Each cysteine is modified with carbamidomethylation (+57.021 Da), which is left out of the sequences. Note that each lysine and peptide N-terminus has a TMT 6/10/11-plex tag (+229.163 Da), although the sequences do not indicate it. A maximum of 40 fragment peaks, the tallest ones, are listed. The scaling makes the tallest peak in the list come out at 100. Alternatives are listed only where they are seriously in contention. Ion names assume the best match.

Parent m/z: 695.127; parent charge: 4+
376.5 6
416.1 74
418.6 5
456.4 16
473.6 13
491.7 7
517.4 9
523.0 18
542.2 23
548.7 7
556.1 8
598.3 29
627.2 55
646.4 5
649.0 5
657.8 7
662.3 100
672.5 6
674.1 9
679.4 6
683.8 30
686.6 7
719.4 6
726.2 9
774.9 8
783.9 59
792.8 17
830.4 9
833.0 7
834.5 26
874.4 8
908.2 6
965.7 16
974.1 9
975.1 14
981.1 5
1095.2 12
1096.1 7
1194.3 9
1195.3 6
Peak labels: 830.4: y3 +PKK, 416.1: y3(2+), 627.2: y7(2+), 792.8: y9(2+) +W[Dioxidation]I, 981.1: b7, 1095.2: b8 +N, 1194.3: b9 +V, 974.1: b15(2+), 833.0: y10-18(2+), 598.3: y6(2+) or b9(2+), 965.7: b15-18(2+) or b15-17(2+), 1096.1: b8+i, 1195.3: b9+i
Interpretation: ESGTDDFNVW[Dioxidation]IGLHDPKK - 0.90
Modified residues: dioxidation on W10; Matched intensity: 38%; Neutral mass: 2776.479 Da; Residues the ladder does not order: E1-F7, W10-I11, G12-D15, P16-K18

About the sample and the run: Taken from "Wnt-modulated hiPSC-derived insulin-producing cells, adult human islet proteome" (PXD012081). Sample origin: Homo sapiens. Recorded for this sample: run type: fraction series; material: hiPSC-derived pancreatic endocrine cells and adult pancreatic islets (mixed in TMT pool); extract: basic pH reversed-phase peptide fraction. enzyme=trypsin. Instrument = Orbitrap Fusion; fragmentation = CID. The fragment scans are low resolution (about ±0.5 m/z).